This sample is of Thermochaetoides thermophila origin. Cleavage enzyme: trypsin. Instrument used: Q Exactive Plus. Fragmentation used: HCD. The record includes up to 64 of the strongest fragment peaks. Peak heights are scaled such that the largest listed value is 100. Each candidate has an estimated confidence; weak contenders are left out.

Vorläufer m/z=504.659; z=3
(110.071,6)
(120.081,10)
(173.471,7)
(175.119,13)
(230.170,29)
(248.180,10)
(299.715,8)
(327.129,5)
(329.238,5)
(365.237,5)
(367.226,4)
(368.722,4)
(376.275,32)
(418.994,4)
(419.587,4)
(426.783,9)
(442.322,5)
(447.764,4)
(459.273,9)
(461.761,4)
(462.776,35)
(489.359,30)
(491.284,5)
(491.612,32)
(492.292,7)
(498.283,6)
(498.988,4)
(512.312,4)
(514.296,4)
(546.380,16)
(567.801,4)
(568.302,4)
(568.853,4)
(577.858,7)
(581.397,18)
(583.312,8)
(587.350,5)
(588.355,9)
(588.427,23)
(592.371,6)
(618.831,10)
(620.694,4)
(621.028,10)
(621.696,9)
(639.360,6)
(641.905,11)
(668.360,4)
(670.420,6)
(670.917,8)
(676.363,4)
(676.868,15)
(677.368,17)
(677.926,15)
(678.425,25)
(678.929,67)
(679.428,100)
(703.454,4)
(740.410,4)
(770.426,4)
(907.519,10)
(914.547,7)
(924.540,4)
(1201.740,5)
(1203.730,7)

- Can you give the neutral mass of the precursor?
  Subtract 1.00728 from the m/z and multiply the result by 3: 1510.955 Da.

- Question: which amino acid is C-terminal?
  Lysine, K.

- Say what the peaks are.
  m/z 376.275: y(1)
m/z 489.359: y(2)
m/z 588.427: y(3)
m/z 703.454: y(4)
m/z 914.547: y(6)
m/z 592.371: y(8)²⁺
m/z 329.238: b(1)
m/z 442.322: b(2)
m/z 299.715: b(3)²⁺
m/z 924.540: b(6)
m/z 462.776: b(6)²⁺
m/z 512.312: b(7)²⁺
m/z 568.853: b(8)²⁺
m/z 581.397: b(3)-NH3
m/z 907.519: b(6)-NH3
m/z 498.988: precursor-NH3³⁺
m/z 327.129: int. PND
m/z 230.170: intact tag

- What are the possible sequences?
  [TMT6plex]-VLRPNDVLK[TMT6plex]
Assignment confidence: secure

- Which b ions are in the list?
  b1, b2, b3, b6, b7 and b8.